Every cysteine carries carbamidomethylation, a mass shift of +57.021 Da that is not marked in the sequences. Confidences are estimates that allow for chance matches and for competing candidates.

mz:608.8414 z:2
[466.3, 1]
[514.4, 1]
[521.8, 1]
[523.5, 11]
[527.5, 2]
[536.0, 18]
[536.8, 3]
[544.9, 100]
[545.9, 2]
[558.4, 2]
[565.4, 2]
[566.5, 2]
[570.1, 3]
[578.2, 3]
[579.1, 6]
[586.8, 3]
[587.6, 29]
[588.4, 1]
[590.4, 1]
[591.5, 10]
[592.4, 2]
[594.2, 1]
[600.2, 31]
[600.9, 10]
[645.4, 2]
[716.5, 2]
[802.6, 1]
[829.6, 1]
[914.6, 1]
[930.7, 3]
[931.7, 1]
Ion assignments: b10++ at 536.0; precursor-H2O++ at 600.2; y7+ at 716.5; y9+ at 930.7; y9+ iso1 at 931.7
Candidate: [Carbamyl]-SRTIASPSARK, fair, 80%; else other, speculative, 20%

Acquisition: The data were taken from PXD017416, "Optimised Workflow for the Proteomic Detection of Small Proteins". The sample was prepared from Bacillus subtilis subsp. subtilis str. 168. Recorded for this sample: strain: 168 trp+; material: cells; extract: Lys-C digest; method: LTQ Orbitrap Elite, CID. Acquired with CID fragmentation. Fragment m/z values are accurate only to about 0.5.